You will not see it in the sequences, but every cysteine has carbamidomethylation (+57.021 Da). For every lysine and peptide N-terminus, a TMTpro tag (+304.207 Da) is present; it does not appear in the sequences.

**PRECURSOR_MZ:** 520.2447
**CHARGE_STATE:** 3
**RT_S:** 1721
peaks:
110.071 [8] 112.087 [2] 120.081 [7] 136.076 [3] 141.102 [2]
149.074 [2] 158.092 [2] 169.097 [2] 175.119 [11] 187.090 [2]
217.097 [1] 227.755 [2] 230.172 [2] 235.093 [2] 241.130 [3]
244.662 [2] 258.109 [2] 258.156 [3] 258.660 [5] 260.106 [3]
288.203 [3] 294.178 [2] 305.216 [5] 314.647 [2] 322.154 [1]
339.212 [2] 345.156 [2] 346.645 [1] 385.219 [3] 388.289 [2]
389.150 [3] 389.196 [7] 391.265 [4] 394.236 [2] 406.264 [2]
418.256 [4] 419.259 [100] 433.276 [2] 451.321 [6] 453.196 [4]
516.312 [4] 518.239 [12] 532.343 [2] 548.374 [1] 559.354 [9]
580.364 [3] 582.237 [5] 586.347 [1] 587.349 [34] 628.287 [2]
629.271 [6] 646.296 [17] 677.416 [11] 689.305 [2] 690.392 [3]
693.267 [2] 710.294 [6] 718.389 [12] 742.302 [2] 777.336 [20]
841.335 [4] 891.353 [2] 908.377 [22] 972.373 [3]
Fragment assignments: imm. R-NH3 112.087; int. PA-CO 141.102; y1-NH3 158.092; int. PA 169.097; y1 175.119; int. QE 258.109; y2-CH4SO 258.156; int. MQ 260.106; cleaved tag 305.216; y2 322.154; y5-H2O^2 346.645; int. MQE 389.150; y3-CH4SO 389.196; a1 391.265; b1 419.259; y3 453.196; b2 516.312; y4-CH4SO 518.239; a3 559.354; y4 582.237; b3 587.349; y5-CH4SO 646.296; a4 690.392; y5-NH3 693.267; y5 710.294; b4 718.389; y6-CH4SO 777.336; y6 841.335; y7-CH4SO 908.377; y7 972.373
First choice: NPAMMQEMM(+15.99)R
How sure: 90%
Close rivals: NPAMMQEM(+15.99)MR (10%)
Formula: C56[13C]7H108N16[15N]2O19S4
Theoretical neutral mass: 1557.7097 Da
Precursor error: +1.7 ppm
Explained intensity: 74%
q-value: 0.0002
Precursor neutral mass: 1557.712 Da
Residues the ladder does not order: none

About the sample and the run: The sample originates from Homo sapiens. Conditions of this sample: material: cells. Peptides were generated by digestion with trypsin. Fragmented by HCD.